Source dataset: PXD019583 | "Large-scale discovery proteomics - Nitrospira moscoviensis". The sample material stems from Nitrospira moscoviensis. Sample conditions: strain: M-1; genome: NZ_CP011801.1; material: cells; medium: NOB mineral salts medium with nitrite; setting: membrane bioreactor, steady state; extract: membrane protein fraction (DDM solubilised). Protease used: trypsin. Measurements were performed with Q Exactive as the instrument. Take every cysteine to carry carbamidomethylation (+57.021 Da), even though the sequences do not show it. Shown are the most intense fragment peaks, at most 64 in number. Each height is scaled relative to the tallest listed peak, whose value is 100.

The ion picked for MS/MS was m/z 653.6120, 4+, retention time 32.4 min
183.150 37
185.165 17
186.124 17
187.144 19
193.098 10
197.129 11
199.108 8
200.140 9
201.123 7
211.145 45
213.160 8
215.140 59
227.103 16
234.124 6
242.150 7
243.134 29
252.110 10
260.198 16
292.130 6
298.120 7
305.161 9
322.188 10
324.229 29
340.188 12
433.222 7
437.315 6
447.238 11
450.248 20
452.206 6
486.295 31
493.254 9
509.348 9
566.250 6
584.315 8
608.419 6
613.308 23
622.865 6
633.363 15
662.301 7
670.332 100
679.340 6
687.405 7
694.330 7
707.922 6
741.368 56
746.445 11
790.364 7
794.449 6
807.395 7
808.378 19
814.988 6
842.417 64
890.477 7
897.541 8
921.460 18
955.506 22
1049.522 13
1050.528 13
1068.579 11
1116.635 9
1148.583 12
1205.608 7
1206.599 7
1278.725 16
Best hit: LEWQHNIQVGKPLLLTAGYQFR (confidence 0.99)
Monoisotopic mass: 2610.4071 Da
Precursor error: +4.5 ppm
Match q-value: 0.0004
Source protein: Putative Vitamin B12 transporter BtuB (NITMOv2_1830, A0A0K2GBC1)
Residues: 356-377
Protein's organism: Nitrospira moscoviensis
Peak annotations: 322.188 y2+, 450.248 y3+, 613.308 y4+, 670.332 y5+, 741.368 y6+, 842.417 y7+, 955.506 y8+, 1068.579 y9+, 1278.725 y11+, 243.134 b2+, 694.330 b5+, 808.378 b6+, 921.460 b7+, 1049.522 b8+, 1148.583 b9+, 1205.608 b10+, 305.161 y2-NH3+, 433.222 y3-NH3+, 790.364 b6-H2O+, 215.140 a2+, 183.150 int(PL-CO), 186.124 int(GK), 211.145 int(PL), 242.150 int(IQ), 252.110 int(HN), 292.130 int(YQ), 324.229 int(PLL), 437.315 int(PLLL), 452.206 int(WQH), 493.254 int(QHNI), 566.250 int(WQHN), 1050.528 b8+ 13C